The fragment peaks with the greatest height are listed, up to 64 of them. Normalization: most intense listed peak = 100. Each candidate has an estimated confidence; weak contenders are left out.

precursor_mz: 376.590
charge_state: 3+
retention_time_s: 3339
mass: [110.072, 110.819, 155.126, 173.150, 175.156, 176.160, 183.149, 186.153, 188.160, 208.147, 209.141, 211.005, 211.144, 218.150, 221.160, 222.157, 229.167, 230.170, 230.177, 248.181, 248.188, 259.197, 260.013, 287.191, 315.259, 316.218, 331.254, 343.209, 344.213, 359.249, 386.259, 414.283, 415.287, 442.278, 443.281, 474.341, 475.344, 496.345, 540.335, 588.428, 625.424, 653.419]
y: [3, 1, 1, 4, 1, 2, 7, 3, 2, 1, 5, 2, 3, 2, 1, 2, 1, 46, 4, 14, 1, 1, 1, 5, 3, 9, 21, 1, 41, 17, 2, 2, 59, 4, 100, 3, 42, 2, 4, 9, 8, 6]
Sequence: [TMT6plex]-GGVPLVK[TMT6plex]
P(correct): 0.98
Other contenders: none found
Theoretical neutral mass: 1126.7480 Da | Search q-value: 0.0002 | Order not fixed by the main ion series: V6-K7
Peaks accounted for:
m/z 183.149: int PL-CO
m/z 211.144: int PL
m/z 229.167: y(4)+++
m/z 230.170: cleaved tag
m/z 259.197: a(1)+
m/z 287.191: b(1)+
m/z 316.218: a(2)+
m/z 344.213: b(2)+
m/z 359.249: y(1)-NH3+
m/z 415.287: a(3)+
m/z 443.281: b(3)+
m/z 475.344: y(2)+
m/z 540.335: b(4)+
m/z 588.428: y(3)+
m/z 625.424: a(5)+
m/z 653.419: b(5)+

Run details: Organism(s): Homo sapiens. Peptides were generated by digestion with trypsin. Recorded with HCD fragmentation (instrument: Q Exactive HF).